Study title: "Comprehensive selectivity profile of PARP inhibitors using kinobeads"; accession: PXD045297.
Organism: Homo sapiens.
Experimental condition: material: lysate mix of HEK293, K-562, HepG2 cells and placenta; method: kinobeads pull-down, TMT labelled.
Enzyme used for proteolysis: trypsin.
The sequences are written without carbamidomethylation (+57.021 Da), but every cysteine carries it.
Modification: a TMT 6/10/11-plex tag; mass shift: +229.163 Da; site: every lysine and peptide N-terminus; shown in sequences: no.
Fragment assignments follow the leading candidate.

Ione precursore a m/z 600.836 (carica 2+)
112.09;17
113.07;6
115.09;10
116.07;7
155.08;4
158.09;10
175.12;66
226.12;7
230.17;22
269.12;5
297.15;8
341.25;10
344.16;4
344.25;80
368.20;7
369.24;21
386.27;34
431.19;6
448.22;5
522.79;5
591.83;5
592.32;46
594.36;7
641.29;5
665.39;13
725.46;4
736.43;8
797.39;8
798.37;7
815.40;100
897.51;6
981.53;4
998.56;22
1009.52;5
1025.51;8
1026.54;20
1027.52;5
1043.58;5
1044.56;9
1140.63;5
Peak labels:
imm R-NH3: 112.09
internal PG: 155.08
y1-NH3: 158.09
y1: 175.12
internal PGA: 226.12
cleaved tag: 230.17
internal PGAA: 297.15
y3-NH3: 344.16
internal PGAAA: 368.20
b1: 386.27
y4-NH3: 431.19
y4: 448.22
parent-H2O++: 591.83
parent-NH3++: 592.32
b4-NH3: 594.36
b5-NH3: 665.39
b6-NH3: 736.43
y9-H2O: 797.39
y9-NH3: 798.37
y9: 815.40
b8: 897.51
b9-NH3: 1009.52
Hits: {"RPGAAASGER": "probable"}
Elemental formula: C46[13C]4H86N17[15N]O16
Calculated mass: 1199.6574 Da
Intensity explained: 63%
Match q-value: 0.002
Source protein: Breakpoint cluster region protein (BCR, P11274)
Position in protein: 133-142
Species: Homo sapiens
Order not shown by the fragments: P2-A6, S7-G8